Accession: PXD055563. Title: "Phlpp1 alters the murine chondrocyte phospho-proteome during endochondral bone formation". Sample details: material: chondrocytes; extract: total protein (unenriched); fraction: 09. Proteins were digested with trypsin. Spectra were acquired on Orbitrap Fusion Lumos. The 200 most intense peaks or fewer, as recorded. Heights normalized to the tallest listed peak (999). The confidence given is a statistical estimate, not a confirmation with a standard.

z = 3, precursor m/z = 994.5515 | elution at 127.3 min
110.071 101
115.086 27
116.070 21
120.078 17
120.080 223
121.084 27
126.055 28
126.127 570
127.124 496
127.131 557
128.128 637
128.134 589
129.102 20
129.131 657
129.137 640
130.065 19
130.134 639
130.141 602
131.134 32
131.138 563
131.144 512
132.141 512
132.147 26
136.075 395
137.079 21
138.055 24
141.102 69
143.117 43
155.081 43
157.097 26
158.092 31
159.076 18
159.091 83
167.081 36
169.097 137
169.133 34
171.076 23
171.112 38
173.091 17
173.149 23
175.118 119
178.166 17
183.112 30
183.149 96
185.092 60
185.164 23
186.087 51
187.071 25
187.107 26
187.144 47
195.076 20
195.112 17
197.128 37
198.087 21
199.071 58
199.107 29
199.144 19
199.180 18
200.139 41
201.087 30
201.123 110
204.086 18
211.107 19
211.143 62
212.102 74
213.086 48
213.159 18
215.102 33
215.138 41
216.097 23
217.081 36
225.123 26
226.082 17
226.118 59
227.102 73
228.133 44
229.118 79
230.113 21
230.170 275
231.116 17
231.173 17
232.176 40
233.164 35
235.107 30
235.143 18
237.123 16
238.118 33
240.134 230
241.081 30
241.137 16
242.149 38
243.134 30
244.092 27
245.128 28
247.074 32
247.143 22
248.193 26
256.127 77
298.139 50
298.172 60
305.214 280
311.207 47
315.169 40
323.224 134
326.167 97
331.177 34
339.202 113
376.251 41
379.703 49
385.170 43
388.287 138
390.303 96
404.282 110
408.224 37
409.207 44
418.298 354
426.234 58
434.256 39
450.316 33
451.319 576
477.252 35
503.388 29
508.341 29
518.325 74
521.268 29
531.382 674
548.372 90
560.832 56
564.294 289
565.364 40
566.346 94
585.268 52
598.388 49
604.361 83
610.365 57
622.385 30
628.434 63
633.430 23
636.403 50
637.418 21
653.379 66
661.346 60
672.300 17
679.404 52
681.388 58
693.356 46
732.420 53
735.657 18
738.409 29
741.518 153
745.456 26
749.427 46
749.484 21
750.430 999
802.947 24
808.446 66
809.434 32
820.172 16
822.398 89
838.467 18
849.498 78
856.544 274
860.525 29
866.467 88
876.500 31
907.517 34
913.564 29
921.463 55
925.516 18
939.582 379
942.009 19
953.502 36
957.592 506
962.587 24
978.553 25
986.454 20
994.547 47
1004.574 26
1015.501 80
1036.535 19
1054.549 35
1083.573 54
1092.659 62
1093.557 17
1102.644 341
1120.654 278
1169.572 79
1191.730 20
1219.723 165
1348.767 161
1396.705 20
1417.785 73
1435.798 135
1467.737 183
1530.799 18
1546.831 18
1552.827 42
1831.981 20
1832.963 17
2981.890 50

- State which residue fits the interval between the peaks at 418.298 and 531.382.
  The step is 113.084; leucine or isoleucine (L/I) has residue mass 113.084 and matches it.

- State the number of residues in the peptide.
  The peptide has 22 residues.

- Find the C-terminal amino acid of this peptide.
  Lysine (K)

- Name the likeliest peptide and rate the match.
    [+304.2071]-LLPLDTYVESPAAVMDLVPSDK[+304.2071] (prob. 0.99)

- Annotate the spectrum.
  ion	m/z
reporter ion	126.13
reporter ion	127.12
reporter ion	127.13
reporter ion	128.13
reporter ion	128.13
reporter ion	129.13
reporter ion	129.14
reporter ion	130.13
reporter ion	130.14
reporter ion	131.13
reporter ion	131.14
reporter ion	131.14
reporter ion	132.14
reporter ion	132.15
imm Y	136.08
imm Y isotope	137.08
int(PA-CO)	141.10
int(AV-CO)	143.12
int(SP-CO)	157.10
int(SP-H2O)	167.08
int(PA)	169.10
int(VP-CO)	169.13
int(AV)	171.11
int(LP-CO)	183.15
int(SP)	185.09
int(LV-CO)	185.16
int(VP)	197.13
int(DT-H2O)	199.07
int(LD-CO)	201.12
int(LP)	211.14
int(LV)	213.16
int(DT)	217.08
int(LD)	229.12
int(VM)	231.12
int(SPA-H2O)	238.12
int(PAA)	240.13
int(PAA) isotope	241.14
int(AAV)	242.15
int(MD)	247.07
int(SPA)	256.13
cleaved tag	305.21
int(PAAV)	339.20
int(ESPA)	385.17
a1	390.30
b1	418.30
y1	451.32
a2	503.39
b2	531.38
y2	566.35
int(PAAVMD)	585.27
b3	628.43
y3	653.38
y4-H2O	732.42
b4	741.52
y4	750.43
y5	849.50
b5	856.54
b6-H2O	939.58
b6	957.59
y6	962.59
p+++	994.55
y17-H2O++	1054.55
a7	1092.66
b7-H2O	1102.64
b7	1120.65
a8	1191.73
b8	1219.72
b9	1348.77
b10-H2O	1417.79
b10	1435.80
y12	1546.83

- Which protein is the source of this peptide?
  Fucose mutarotase (Fuom, Q8R2K1), residues 65 to 86.

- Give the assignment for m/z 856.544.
  The signal at m/z 856.544 is annotated b5: the first 5 residues (LLPLD), charge 1+.